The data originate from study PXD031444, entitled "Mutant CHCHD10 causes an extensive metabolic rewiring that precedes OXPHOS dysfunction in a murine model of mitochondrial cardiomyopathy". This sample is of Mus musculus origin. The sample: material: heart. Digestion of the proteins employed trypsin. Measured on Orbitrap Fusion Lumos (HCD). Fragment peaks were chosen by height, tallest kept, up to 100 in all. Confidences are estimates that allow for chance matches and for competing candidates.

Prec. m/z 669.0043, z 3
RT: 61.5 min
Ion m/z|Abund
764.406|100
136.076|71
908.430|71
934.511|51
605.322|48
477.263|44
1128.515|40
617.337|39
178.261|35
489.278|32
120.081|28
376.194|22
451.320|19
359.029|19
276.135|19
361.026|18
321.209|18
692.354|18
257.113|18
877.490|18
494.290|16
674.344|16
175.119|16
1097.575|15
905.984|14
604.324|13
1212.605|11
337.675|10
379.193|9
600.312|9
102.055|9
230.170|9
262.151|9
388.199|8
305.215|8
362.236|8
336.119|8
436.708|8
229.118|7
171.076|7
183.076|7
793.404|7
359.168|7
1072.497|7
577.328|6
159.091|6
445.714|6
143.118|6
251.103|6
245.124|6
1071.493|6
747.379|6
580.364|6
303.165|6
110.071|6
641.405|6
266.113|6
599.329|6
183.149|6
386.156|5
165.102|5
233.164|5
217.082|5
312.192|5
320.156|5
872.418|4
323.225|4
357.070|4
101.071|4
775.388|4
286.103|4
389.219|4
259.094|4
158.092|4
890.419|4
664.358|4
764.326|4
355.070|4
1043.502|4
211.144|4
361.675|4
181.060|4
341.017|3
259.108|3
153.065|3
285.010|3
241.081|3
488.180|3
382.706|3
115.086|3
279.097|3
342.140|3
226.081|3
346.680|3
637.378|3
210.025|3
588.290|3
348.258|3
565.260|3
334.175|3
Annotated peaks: y6 at 764.406, Imm-Y at 136.076, b6 at 908.430, y8 at 934.511, b3 at 605.322, b2 at 477.263, b8 at 1128.515, y5 at 617.337, y4 at 489.278, Imm-F at 120.081, y3 at 376.194, internal FQ at 276.135, b4 at 692.354, y7 at 877.490, b4-H2O at 674.344, y1 at 175.119, y9 at 1097.575, y10 at 1212.605, y5-NH3 at 600.312, y2 at 262.151, tag ion at 305.215, b1 at 362.236, internal DYG at 336.119, b5 at 793.404, y3-NH3 at 359.168, b7 13C at 1072.497, a3 at 577.328, internal DY-CO at 251.103, y2-NH3 at 245.124, b7 at 1071.493, y6-NH3 at 747.379, y5-H2O at 599.329, internal TD at 217.082, Imm-Q at 101.071, b5-H2O at 775.388, internal IFQ at 389.219, y1-NH3 at 158.092, b6-H2O at 890.419, a4 at 664.358, a7 at 1043.502, y6 2+ at 382.706, internal DY at 279.097, b3-NH3 at 588.290, internal YGI at 334.175
ID: [TMTpro]-GDQSTDYGIFQINSR (very high, 99%)
Modifications: a TMTpro tag on the N-terminus
Molecular formula: C80[13C]7H134N22[15N]2O30
Precursor error: +1.9 ppm
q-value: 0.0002
Taxon: Mus musculus
Precursor neutral mass: 2003.991 Da
Residues whose order the peaks leave open: none